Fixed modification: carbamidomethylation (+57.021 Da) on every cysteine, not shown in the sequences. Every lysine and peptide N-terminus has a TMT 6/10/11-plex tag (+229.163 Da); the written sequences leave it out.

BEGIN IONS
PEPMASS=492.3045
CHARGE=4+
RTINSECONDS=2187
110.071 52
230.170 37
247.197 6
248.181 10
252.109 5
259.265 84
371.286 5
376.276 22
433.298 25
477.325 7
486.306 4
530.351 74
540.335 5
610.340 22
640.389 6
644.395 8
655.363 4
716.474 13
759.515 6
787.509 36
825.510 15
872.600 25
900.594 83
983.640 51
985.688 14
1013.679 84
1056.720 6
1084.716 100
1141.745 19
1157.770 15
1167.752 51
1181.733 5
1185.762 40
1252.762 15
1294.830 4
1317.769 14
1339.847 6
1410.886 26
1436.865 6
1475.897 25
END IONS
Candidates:
1. KEAIIATHNPGK - 99%
Chemical formula: C80[13C]12H155N20[15N]3O23; Calculated monoisotopic mass: 1965.1980 Da; Error: -4.6 ppm; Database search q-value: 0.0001; Species: Bacillus subtilis; Precursor neutral mass: 1965.189 Da; Order not fixed by the main ion series: K1-E2
Annotated peaks: y(1) (376.276), y(2) (433.298), y(3) (530.351), y(4) (644.395), b(2) (716.474), b(3) (787.509), b(4) (900.594), b(5) (1013.679), b(6) (1084.716), b(7) (1185.762), b(9) (1436.865), b(7)-H2O (1167.752), a(3) (759.515), a(4) (872.600), a(5) (985.688), a(6) (1056.720), a(7) (1157.770), int HN (252.109), H immonium (110.071), whole tag (230.170)

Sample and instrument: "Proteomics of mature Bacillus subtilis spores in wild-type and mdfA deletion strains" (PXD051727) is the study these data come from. The specimen is from Bacillus subtilis PY79. Conditions of this sample: strain: PY79; material: mature spores; extract: high pH reversed-phase peptide fraction; fraction: 6. The proteins were cleaved with trypsin. The data come from Orbitrap Fusion.